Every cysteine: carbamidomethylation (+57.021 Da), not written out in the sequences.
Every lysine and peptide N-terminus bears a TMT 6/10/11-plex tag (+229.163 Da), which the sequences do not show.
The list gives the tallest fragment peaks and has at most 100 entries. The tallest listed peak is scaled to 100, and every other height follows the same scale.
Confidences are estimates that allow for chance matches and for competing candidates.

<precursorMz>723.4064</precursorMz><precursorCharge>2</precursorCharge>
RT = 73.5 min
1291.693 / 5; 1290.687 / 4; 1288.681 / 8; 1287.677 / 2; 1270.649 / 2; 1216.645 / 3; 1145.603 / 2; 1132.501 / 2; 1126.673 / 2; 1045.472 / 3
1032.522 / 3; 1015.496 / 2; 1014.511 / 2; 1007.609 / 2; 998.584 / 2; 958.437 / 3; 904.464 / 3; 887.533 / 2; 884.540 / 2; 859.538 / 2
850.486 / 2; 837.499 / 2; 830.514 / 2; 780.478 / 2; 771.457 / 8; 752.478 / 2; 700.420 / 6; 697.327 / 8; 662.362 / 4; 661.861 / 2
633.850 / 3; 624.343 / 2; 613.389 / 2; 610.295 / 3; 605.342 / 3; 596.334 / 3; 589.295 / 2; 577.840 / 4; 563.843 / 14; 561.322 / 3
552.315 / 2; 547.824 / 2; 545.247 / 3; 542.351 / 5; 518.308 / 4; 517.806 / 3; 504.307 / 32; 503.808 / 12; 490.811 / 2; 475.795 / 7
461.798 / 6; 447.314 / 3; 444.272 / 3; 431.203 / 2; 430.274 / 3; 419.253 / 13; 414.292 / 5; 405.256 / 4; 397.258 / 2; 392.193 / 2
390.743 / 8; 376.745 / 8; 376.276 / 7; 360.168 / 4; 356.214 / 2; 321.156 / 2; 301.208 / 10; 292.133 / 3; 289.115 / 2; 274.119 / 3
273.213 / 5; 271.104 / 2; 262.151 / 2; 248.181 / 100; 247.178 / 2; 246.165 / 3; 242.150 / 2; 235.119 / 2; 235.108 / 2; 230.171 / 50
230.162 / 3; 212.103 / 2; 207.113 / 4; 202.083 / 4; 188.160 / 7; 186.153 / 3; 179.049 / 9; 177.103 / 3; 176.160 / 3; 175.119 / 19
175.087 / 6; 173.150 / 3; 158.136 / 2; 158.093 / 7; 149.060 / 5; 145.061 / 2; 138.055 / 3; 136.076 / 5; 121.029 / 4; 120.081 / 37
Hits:
- ALQASALNAW[Oxidation]R [weak]
Fragment ions: y1 175.12, y8 904.46, y9 1032.52, y10 1145.60, b1 301.21, b2 414.29, b3 542.35, b4 613.39, b5 700.42, b6 771.46, b7 884.54, b8 998.58, y1-17 158.09, y2-17 360.17, y3-17 431.20, y4-17 545.25, y9-18 1014.51, y9-17 1015.50, a1 273.21, tag ion 230.17

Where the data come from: The specimen is from Mus musculus. Sample conditions: material: spinal cord, Triton X-100 insoluble fraction; extract: 0.5% Triton X-100 insoluble fraction. Digestion enzyme: trypsin. Instrument for these spectra: Orbitrap Fusion Lumos.